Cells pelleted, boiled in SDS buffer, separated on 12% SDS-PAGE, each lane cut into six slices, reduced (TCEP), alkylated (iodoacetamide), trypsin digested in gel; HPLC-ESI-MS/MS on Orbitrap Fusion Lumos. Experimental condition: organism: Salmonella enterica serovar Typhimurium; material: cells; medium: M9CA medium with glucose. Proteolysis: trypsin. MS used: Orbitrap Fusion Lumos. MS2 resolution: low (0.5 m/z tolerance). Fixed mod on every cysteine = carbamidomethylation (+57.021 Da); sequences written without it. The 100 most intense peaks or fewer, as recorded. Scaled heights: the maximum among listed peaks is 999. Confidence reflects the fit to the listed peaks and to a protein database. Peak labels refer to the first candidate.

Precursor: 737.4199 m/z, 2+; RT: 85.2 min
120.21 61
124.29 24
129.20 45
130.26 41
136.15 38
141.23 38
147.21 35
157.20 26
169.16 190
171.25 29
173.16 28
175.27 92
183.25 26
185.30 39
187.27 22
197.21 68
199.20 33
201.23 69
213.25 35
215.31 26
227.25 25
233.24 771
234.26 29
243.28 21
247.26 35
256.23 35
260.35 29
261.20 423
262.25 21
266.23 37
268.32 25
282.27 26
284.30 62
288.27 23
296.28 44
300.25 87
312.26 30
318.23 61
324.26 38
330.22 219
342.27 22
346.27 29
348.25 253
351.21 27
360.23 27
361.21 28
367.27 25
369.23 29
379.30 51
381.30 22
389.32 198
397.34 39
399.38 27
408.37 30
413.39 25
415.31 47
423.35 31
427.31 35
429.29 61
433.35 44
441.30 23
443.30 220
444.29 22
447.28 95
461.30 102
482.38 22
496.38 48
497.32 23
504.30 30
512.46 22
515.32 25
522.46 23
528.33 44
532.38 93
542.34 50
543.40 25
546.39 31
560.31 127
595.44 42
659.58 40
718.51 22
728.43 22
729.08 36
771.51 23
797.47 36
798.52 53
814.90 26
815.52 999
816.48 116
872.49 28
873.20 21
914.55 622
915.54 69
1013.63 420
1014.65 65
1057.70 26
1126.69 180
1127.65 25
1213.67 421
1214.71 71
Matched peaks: {"815.52": "y7", "233.24": "a2", "914.55": "y8", "261.20": "b2", "1213.67": "y11", "1013.63": "y9", "348.25": "b3", "443.30": "b4-H2O", "330.22": "b3-H2O", "389.32": "y3", "1126.69": "y10", "560.31": "b5", "816.48": "y7 M+1", "461.30": "b4", "532.38": "a5", "175.27": "y1", "1214.71": "y11 M+1", "915.54": "y8 M+1", "1014.65": "y9 M+1", "798.52": "y7-NH3", "542.34": "b5-H2O", "433.35": "a4", "659.58": "b6", "797.47": "y7-H2O", "504.30": "y4", "157.20": "y1-H2O", "1057.70": "a10", "1127.65": "y10 M+1", "288.27": "y2", "718.51": "y6"}
Candidate sequences:
  M(+15.99)ISLVVPTLDTLR 99%
PTMs: oxidation on M1 | Theoretical neutral mass: 1472.8273 Da | Precursor mass error: -1.4 ppm | Matched intensity: 69% | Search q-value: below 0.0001 | Precursor neutral mass: 1472.825 Da | Order not shown by the fragments: M1-I2, T8-L9